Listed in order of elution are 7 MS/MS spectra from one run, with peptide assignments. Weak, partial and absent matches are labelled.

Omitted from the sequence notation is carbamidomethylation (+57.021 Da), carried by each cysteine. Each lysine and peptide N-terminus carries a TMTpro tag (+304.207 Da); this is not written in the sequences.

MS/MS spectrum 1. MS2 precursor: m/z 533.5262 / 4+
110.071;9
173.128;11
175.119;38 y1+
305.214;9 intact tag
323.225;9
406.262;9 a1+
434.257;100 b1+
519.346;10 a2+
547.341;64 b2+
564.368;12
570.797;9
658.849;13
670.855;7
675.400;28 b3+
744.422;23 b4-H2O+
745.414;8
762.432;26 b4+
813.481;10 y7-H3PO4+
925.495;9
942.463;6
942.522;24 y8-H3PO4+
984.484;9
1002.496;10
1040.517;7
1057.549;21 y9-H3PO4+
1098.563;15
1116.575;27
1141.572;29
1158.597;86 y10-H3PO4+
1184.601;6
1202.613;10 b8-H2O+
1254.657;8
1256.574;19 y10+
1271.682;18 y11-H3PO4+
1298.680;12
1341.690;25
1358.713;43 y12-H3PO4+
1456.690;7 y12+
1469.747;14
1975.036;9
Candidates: {"EIQSITDES(ph)RGSIRR": "weak, 55%", "EIQSITDESRGS(ph)IRR": "weak, 40%"}

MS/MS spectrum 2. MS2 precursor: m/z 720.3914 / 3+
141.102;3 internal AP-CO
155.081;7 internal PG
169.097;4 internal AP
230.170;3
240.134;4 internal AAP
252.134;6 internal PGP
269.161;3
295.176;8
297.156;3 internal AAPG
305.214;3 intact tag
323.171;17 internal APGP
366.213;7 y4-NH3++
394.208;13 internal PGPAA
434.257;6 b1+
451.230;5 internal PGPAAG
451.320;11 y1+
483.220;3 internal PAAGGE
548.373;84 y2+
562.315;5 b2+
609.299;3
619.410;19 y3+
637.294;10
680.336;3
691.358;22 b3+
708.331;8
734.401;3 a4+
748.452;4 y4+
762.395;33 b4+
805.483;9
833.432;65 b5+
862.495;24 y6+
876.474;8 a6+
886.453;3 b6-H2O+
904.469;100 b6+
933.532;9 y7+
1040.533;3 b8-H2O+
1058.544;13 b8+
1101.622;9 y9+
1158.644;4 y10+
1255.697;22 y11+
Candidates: {"EQEAAAPGPAAGGEAPK": "very strong, 99%"}

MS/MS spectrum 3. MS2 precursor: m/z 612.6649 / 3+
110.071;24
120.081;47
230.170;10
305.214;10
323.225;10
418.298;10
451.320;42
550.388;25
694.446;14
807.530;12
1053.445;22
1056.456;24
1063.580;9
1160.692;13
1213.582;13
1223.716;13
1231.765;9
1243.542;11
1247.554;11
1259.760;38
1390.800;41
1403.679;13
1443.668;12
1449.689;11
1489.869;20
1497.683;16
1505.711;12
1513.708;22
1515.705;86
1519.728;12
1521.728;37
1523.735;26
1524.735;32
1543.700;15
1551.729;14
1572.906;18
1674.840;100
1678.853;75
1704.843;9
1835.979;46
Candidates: no peptide assigned

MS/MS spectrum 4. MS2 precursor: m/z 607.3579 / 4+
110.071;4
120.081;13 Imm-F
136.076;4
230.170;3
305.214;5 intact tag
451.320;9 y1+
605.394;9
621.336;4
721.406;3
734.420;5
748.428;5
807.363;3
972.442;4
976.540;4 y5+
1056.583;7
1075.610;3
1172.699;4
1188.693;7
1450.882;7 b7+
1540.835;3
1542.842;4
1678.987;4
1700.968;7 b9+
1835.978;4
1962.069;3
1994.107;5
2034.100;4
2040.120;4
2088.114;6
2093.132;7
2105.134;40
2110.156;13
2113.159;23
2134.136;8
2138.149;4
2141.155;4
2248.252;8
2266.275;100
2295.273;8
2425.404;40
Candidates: {"LQTLKEELDFQK with a sodium ion in place of a proton (+21.982 Da) (unlocalised)": "very weak, 30%", "anything else": "moderate, 70%"}

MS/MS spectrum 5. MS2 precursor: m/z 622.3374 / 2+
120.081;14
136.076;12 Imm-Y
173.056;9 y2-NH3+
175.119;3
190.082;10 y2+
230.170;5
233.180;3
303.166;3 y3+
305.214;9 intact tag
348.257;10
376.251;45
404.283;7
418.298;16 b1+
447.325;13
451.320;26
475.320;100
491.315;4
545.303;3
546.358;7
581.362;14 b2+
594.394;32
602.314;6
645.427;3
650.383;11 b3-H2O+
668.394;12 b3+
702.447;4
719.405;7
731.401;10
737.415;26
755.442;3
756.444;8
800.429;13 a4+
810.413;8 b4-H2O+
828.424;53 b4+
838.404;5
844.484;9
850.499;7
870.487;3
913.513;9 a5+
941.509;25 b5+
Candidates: {"LYSCIIGN": "very strong, 99%"}

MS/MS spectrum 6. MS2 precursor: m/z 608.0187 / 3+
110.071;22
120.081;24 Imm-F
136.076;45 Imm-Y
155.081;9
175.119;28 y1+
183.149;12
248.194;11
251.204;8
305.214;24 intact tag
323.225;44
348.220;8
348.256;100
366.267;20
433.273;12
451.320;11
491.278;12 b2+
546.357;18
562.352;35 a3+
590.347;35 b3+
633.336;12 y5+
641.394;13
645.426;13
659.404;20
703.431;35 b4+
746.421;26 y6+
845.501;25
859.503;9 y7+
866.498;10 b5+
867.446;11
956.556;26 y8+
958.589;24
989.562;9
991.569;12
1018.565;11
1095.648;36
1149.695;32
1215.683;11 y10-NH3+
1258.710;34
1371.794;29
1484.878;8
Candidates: {"DAVIYPILVEFT(-h2o)R": "weak, 60%", "DAVIYPILVE(-h2o)FTR": "very weak, 30%", "anything else": "very weak, 10%"}

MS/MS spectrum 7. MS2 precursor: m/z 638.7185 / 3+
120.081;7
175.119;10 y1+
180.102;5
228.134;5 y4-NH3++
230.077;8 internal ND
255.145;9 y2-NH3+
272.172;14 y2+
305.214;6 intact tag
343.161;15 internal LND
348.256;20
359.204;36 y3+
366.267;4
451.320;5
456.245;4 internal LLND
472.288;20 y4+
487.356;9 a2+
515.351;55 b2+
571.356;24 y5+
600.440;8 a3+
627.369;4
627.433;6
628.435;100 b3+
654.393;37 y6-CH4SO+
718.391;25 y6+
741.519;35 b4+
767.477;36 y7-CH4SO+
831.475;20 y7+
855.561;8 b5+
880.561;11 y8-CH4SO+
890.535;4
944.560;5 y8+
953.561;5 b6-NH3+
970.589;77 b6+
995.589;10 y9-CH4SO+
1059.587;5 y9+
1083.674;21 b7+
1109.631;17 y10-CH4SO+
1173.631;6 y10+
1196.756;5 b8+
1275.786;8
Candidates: {"PLLLNDLLM(ox)VLSPR": "very strong, 99%"}

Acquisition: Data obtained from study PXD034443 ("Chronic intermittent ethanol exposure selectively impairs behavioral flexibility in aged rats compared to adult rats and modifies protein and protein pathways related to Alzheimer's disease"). Sample source (organism): Rattus norvegicus. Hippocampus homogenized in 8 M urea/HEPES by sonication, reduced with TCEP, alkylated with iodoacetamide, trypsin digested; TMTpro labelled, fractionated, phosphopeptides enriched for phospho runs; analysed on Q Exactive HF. Recorded for this sample: material: hippocampus; time: aged (70 weeks old at start); tmt mix: ethanol gavage and water gavage rats; fraction: 11. Digestion of the proteins employed trypsin. Which instrument? Q Exactive HF.